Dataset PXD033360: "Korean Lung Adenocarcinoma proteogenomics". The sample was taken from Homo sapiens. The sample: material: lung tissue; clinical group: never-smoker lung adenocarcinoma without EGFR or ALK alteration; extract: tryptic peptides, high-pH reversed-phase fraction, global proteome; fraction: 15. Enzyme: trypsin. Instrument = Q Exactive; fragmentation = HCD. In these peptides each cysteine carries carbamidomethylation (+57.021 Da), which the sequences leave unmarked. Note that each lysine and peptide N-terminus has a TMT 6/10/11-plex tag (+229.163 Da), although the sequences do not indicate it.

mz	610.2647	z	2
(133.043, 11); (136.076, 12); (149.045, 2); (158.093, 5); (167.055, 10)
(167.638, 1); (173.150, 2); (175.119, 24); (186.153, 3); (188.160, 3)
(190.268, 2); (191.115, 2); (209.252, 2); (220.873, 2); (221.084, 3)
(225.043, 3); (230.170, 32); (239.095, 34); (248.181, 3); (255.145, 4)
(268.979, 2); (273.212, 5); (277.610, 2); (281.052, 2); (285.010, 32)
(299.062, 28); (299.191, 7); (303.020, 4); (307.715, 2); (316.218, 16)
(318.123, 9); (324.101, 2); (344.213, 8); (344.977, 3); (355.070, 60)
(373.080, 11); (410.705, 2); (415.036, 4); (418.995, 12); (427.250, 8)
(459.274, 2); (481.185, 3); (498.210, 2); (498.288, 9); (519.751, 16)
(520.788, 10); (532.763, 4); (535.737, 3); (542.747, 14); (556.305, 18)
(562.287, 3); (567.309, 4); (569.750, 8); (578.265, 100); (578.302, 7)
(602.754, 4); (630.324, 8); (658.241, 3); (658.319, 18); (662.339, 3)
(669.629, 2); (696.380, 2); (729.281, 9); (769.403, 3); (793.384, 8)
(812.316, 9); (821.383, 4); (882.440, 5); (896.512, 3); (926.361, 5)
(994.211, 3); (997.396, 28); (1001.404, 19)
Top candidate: NM[+15.9949]ACYCR
Probability: 90%
PTMs: oxidation on M2
Precursor error: +0.1 ppm
Explained intensity: 40%
Bonds covered: 5 of 6
Taxon: Homo sapiens
Precursor neutral mass: 1218.515 Da
Matched peaks: y1 = 175.119, y3 = 498.210, y4 = 658.241, y5 = 729.281, b1 = 344.213, b3 = 562.287, y1-NH3 = 158.093, y2-NH3 = 318.123, y3-NH3 = 481.185, y6-CH4SO = 812.316, b2-CH4SO = 427.250, b3-CH4SO = 498.288, b4-CH4SO = 658.319, b5-CH4SO = 821.383, a1 = 316.218, prec-CH4SO 2+ = 578.265, immonium C(cam) = 133.043, immonium Y = 136.076, intact tag = 230.170